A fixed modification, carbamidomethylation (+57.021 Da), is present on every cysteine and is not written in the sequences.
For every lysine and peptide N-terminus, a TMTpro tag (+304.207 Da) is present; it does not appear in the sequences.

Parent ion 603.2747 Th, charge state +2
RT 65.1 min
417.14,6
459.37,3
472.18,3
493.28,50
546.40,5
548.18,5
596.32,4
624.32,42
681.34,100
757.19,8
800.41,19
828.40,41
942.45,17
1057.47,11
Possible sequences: {"GMMGFNNM": "confident, 99%"}
PTMs: only the fixed ones
Chemical formula: C44[13C]7H81N11[15N]2O14S3
Mass error: -1.3 ppm
Explained intensity: 87%
Cleavages seen: 5 of 7
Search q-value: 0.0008
Organism: Homo sapiens
Measured neutral mass: 1204.535 Da
Fragment assignments: 681.34 = b4, 493.28 = b2, 624.32 = b3, 828.40 = b5, 800.41 = a5, 942.45 = b6, 596.32 = a3

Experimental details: Sample organism: Homo sapiens. Urea lysis, reduction/alkylation, Lys-C digestion, TMTpro 16-plex labelling, pooling, high-pH reversed-phase fractionation into 24 concatenated fractions; nanoLC C18 120-min gradient, Q Exactive HF-X, top-20 DDA. Experimental condition: run type: fraction series; extract: whole proteome (no phospho-enrichment); tmt channels: vehicle (DMSO) or ALK inhibitor (AL1), monoculture or coculture with fibroblasts, 4 replicates each; fraction: 18.